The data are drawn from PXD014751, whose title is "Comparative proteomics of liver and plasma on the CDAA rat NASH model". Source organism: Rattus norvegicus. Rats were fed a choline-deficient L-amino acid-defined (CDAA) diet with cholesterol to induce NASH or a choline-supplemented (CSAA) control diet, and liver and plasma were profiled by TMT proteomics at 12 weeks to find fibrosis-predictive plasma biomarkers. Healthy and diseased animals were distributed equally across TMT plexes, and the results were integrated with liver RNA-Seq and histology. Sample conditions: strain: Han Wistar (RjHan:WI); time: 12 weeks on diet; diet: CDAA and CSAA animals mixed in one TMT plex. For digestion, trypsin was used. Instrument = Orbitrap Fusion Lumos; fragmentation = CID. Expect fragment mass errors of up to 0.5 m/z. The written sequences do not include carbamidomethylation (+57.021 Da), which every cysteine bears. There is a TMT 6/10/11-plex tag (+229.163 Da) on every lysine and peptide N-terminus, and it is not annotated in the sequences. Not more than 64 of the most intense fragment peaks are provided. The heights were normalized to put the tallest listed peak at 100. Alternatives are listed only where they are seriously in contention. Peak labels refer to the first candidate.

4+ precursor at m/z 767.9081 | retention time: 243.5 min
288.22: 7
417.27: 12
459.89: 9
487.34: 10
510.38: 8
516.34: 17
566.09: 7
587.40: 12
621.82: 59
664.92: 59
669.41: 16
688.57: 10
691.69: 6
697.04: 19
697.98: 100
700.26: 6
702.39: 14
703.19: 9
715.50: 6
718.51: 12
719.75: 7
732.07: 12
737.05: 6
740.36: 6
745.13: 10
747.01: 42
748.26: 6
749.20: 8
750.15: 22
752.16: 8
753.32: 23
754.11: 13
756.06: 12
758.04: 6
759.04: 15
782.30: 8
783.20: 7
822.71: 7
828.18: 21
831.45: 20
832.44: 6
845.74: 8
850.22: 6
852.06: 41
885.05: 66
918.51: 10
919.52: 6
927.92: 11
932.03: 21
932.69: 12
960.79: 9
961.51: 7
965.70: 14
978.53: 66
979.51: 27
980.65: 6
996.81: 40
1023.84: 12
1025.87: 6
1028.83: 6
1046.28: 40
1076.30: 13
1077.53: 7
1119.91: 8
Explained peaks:
y2+ 288.22
y3+ 417.27
y4+ 516.34
y5+ 587.40
b10++ 697.04
y6+ 702.39
b11++ 753.32
y7+ 831.45
y7+ iso1 832.44
b6+ 918.51
b6+ iso1 919.52
b12++ 932.03
y8+ 978.53
y8+ iso1 979.51
b13++ 996.81
b14++ 1046.28
y16++ 1076.30
Assignment: NLSFNITEDELKEVFEDAVEIR (0.99)
PTMs: only the fixed ones; Formula: C131[13C]8H220N30[15N]2O45; Matched intensity: 32%; Bonds covered: 12 of 21; Residues the ladder does not order: N1-I6, T7-E10, I21-R22